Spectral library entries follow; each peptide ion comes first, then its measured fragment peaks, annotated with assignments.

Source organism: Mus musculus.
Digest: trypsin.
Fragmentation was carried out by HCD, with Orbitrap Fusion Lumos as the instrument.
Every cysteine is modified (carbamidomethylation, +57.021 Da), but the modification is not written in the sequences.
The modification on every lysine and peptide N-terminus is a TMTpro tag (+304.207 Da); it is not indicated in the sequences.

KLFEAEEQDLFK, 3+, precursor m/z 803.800
110.071 5
120.081 18 imm(F)
136.076 8
173.149 3
175.118 4
178.255 10
178.265 16
230.170 22
292.128 3
305.215 16 whole tag
323.225 8
369.262 7 b1^2+
388.289 7
436.255 4
436.727 3
451.320 35 y1
472.244 4
499.340 3 b3^2+
509.305 5
521.288 3
548.373 29
559.830 5
563.859 10 b4^2+
573.826 18
579.377 3
598.389 23 y2
599.382 8 b5^2+
620.359 13
624.350 18
638.348 100
649.901 4
661.457 3
663.901 9 b6^2+
679.340 4
680.892 9
694.402 4
694.890 33
711.473 13 y3
728.421 6 b7^2+
728.925 8 b7^2+ isotope
730.408 22
733.443 16
737.517 6 b1
776.488 4
792.950 4
798.129 3 parent-NH3^3+
826.501 10 y4
846.525 10
849.965 22 b9^2+
867.421 4
954.561 4 y5
1007.480 6
1083.603 4 y6
1091.110 3
1125.633 9
1127.139 9
1128.143 15
1229.579 4
1275.686 17
1283.681 4 y8
1302.682 3
1431.814 5
1452.776 3
1459.809 3
Match confidence: very high, 99%

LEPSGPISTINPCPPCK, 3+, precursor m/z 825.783
115.087 4
116.071 3
167.082 3
173.092 3
178.256 3
178.266 4
183.149 13
187.144 3
212.103 2 internal-NP
228.135 3 internal-IN
230.096 11 internal-PC-CO
230.170 4
240.170 3
258.091 12 internal-PC
280.166 5 internal-PIS-H2O
298.176 2 internal-PIS
305.215 5 whole tag
337.187 2
354.706 21 y3^2+
355.107 4
372.134 4 internal-NPC
373.156 3
385.723 6
388.289 3
402.731 5
403.232 70 y4^2+
418.299 13 b1
424.256 3
434.249 4
443.254 11
451.320 16 y1
452.251 4 internal-PSGPI
476.794 3
485.799 7
499.795 4
519.347 2 a2
546.339 3
547.342 43 b2
598.393 3
611.351 12 y2
645.320 2
649.335 3
685.420 4
708.404 34 y3
713.417 6 b4-H2O
731.427 16 b4
770.438 13 b5-H2O
787.446 4 y4-H2O
788.448 53 b5
804.455 6
805.457 100 y4
934.509 2
965.487 7 y5
970.589 7 a7
998.584 14 b7
1062.541 17 y6
1067.608 3 b8-H2O
1085.618 6 b8
1150.644 2
1168.654 12 b9-H2O
1176.581 4 y7
1186.666 5 b9
1299.749 3 b10
1413.796 5 b11
Match confidence: very high, 99%

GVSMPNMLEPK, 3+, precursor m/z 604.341
104.053 14 imm(M)
110.071 1
120.081 2
136.076 3
167.082 3
175.119 2
178.259 4
181.097 2
184.108 5 internal-PN-CO
209.092 3
212.103 47 internal-PN
215.139 1 internal-LE-CO
217.137 4 internal-ML-CO
226.119 2
230.170 6
232.177 2
243.134 3 internal-LE
245.132 2 internal-ML
250.119 2
274.690 26 y2^2+
298.122 2
305.215 8 whole tag
315.149 1
326.117 2
331.187 2
340.192 2
343.144 10 internal-MPN
362.237 4 b1
388.288 6
388.719 4
390.304 1
404.284 2
411.206 2
418.299 3
433.309 3 a2
445.741 5
450.318 2
451.320 33 y1
456.228 1 internal-PNML
461.305 13 b2
464.748 5
475.320 3
511.261 9
530.327 9 b3-H2O
547.335 2
547.379 4
548.335 17 b3
548.374 100 y2
576.360 3
576.412 3
585.271 1 internal-PNMLE
633.373 2
651.383 11 a4
659.406 14 y3-H2O
661.367 15 b4-H2O
677.417 9 y3
678.368 3
679.378 88 b4
790.502 4 y4
862.478 3 a6
889.475 2
890.474 50 b6
993.520 3 a7
1021.514 10 b7
Match confidence: very high, 99%

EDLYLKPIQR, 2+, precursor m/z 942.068
104.673 7
104.677 5
173.150 4
175.119 23 y1
178.257 25
178.267 9
191.777 3
191.887 3
230.171 19
232.176 5
248.195 4
303.177 5 y2
305.214 15 whole tag
323.226 3
388.289 13
406.261 4 a1
434.257 20 b1
457.212 5
496.289 6 y4-NH3
513.315 42 y4
514.227 3
549.285 51 b2
585.518 4
662.370 16 b3
667.929 20 y8^2+
685.913 11 b6^2+
790.983 5 b8^2+
797.433 5 a4
822.542 7 internal-LYLK
825.434 20 b4
855.018 3 b9^2+
912.052 3
928.594 6 y5-NH3
933.061 9 parent-H2O^2+
933.556 20 parent-NH3^2+
937.573 3
938.520 15 b5
945.617 19 y5
955.540 4
1041.687 4
1058.702 18 y6
1078.246 3
1177.719 5
1178.738 4
1212.703 3
1213.692 9
1214.696 9
1216.696 4
1221.766 18 y7
1317.827 5 y8-NH3
1334.850 76 y8
1370.820 11 b6
1449.874 20 y9
1578.923 7
1635.944 4
1653.963 16
1705.964 8
1707.965 9
1708.977 19
1710.997 16
1711.975 7
1722.989 45
1726.001 100
1753.995 6
Match confidence: very high, 99%